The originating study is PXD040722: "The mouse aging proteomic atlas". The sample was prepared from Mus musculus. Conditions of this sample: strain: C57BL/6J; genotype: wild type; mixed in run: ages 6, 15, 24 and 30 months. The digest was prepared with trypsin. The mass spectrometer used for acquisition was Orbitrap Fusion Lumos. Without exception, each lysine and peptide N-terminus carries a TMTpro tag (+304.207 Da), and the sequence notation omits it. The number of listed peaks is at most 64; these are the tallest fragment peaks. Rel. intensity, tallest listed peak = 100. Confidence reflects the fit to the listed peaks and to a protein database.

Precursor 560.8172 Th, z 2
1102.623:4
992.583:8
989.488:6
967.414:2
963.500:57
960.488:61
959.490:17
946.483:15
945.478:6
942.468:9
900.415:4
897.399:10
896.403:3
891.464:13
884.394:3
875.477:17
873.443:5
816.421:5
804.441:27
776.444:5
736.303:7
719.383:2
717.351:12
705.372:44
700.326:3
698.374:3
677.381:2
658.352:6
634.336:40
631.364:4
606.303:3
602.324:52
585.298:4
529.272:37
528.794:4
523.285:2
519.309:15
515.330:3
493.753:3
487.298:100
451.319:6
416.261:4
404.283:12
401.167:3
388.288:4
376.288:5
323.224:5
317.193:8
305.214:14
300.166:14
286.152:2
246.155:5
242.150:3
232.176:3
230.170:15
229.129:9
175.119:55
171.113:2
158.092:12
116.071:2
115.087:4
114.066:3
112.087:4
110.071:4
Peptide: VDDAVAAR - high, 99%
Elemental formula: C41[13C]7H82N12[15N]2O16
Calculated monoisotopic mass: 1119.6209 Da
Precursor mass error: -0.9 ppm
Matched intensity: 57%
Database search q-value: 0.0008
Species: Mus musculus
Precursor neutral mass: 1119.620 Da
Marked peaks:
immonium R-NH3: 112.09
y1-NH3: 158.09
internal-AV: 171.11
y1: 175.12
y2-NH3: 229.13
internal-AVA: 242.15
y2: 246.16
y3-NH3: 300.17
intact tag: 305.21
y3: 317.19
a1: 376.29
internal-DDAV: 401.17
b1: 404.28
y4: 416.26
y5: 487.30
b2: 519.31
y6-NH3: 585.30
y6: 602.32
b3: 634.34
a4: 677.38
y7-NH3: 700.33
b4: 705.37
y7: 717.35
a5: 776.44
b5: 804.44
b6: 875.48